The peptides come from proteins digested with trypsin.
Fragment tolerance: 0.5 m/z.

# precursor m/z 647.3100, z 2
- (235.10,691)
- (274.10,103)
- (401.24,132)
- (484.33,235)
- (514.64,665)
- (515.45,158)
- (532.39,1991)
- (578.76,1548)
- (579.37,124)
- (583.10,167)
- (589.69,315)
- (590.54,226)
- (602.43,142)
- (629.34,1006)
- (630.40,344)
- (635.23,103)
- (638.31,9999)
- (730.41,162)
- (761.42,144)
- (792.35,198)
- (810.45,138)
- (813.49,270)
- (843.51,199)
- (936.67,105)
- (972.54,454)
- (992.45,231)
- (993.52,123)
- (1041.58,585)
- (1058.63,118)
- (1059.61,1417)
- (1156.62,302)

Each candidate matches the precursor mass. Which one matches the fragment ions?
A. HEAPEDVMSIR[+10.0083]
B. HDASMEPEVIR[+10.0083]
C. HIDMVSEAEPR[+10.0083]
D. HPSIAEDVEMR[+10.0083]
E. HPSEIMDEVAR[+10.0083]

HPSEIMDEVAR[+10.0083], option E. Matches among the b and y ions: 4 for A, 3 for B, 2 for C, 6 for D and 9 for E.

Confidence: 0.99
Ion assignments: y4 484.33, y8 972.54, y9 1059.61, y10 1156.62, y10++ 578.76, b2 235.10, b7 810.45, y9-H2O 1041.58, b7-H2O 792.35, precursor-H2O++ 638.31